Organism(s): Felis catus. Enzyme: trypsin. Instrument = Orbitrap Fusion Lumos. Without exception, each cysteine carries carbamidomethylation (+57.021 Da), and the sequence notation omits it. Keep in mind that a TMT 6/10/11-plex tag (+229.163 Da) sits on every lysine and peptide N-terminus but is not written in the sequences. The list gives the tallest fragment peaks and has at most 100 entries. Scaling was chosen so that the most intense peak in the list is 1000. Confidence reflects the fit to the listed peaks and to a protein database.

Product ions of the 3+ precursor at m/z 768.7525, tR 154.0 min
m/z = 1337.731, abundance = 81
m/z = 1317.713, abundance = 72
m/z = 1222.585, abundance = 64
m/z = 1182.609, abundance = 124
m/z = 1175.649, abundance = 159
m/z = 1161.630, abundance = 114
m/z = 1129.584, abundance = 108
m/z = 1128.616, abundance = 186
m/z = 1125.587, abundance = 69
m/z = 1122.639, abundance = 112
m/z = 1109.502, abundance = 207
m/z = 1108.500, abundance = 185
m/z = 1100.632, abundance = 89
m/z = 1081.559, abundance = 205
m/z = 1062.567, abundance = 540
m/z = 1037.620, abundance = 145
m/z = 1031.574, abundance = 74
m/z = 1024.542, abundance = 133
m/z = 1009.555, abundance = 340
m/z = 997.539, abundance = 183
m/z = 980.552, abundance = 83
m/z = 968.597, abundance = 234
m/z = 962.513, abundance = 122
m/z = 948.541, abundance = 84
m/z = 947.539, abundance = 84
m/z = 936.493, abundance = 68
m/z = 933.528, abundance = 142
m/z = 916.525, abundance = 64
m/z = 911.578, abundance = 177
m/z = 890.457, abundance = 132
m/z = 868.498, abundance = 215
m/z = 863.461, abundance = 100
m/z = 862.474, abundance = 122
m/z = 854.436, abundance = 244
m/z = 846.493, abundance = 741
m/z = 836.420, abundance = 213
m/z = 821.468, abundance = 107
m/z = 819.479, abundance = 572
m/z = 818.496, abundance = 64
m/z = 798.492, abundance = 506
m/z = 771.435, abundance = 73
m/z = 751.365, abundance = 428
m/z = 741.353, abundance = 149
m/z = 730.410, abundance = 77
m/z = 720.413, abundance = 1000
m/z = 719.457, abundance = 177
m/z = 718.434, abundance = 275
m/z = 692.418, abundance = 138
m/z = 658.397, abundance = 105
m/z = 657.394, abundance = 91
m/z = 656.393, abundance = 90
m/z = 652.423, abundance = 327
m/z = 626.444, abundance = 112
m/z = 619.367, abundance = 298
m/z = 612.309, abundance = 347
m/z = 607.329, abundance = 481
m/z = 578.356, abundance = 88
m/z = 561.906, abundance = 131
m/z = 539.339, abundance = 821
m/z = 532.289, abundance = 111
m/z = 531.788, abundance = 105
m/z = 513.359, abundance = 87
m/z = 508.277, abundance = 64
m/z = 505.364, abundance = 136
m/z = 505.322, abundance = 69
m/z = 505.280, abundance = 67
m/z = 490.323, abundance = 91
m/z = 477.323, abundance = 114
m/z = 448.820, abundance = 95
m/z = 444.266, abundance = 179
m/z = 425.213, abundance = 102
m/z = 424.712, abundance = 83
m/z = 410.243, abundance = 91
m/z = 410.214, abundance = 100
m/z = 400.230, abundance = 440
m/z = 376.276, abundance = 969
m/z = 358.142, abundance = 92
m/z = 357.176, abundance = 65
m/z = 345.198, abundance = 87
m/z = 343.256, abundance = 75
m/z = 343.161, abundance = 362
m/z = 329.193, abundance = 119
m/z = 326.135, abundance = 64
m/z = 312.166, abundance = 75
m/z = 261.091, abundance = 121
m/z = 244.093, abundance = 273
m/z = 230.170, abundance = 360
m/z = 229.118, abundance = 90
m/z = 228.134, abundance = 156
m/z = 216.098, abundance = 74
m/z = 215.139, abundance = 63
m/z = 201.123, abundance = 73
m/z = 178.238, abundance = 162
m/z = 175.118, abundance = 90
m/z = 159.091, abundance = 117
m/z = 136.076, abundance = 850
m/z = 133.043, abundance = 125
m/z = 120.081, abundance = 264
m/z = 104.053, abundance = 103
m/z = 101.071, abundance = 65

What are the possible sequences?
1. FLEVQYLTGGLIEPDAPGR: firm, 99%

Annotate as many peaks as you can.
Imm-Q at 101.071, Imm-F at 120.081, Imm-Y at 136.076, y1+ at 175.118, int. TGG at 216.098, int. GGL at 228.134, cleaved tag at 230.170, y3-NH3+ at 312.166, y3+ at 329.193, int. EVQ at 357.176, y4+ at 400.230, b2+ at 490.323, y6+ at 612.309, b3+ at 619.367, b4+ at 718.434, y7+ at 741.353, a5+ at 818.496, y8-H2O+ at 836.420, b5+ at 846.493, y8+ at 854.436, b6+ at 1009.555, y10+ at 1024.542, y11+ at 1081.559, b7+ at 1122.639, y12+ at 1182.609, b10+ at 1337.731

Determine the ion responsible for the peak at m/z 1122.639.
The peak at m/z 1122.639 comes from b7+, that is, the first 7 residues (FLEVQYL), charge 1+.

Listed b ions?
b2, b3, b4, b5, b6, b7 and b10.

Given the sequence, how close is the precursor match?
By calculation the m/z is 768.7528, which means an error of -0.3 ppm.